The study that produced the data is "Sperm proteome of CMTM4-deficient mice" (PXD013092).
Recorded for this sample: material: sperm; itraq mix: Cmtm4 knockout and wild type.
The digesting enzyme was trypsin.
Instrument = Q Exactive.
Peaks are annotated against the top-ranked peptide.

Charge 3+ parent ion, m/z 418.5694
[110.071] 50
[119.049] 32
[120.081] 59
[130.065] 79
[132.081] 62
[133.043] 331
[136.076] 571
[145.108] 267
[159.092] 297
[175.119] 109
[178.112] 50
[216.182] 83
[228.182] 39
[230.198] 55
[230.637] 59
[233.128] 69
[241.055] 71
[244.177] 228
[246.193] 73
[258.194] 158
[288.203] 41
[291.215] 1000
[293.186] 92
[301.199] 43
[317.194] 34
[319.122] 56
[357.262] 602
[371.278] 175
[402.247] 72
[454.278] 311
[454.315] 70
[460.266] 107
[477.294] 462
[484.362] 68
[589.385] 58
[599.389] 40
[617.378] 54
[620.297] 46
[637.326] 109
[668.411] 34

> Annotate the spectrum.
y1 +K(+144.10): 291.22
y2 +W: 477.29
y3 +C(+57.02): 637.33
b1 +(+144.10)-V: 244.18
b2 +L: 357.26
b3 +P: 454.32
b4 +Y: 617.38
y2-NH3: 460.27
y2-NH3²⁺: 230.64
y3-NH3: 620.30
a1: 216.18
a4: 589.39
imm C(cam): 133.04
imm Y: 136.08
imm W: 159.09
whole tag: 145.11

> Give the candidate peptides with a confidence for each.
(+144.10)-VLPYC(+57.02)WK(+144.10)
Match confidence: confident, 99%
Close rivals: none in contention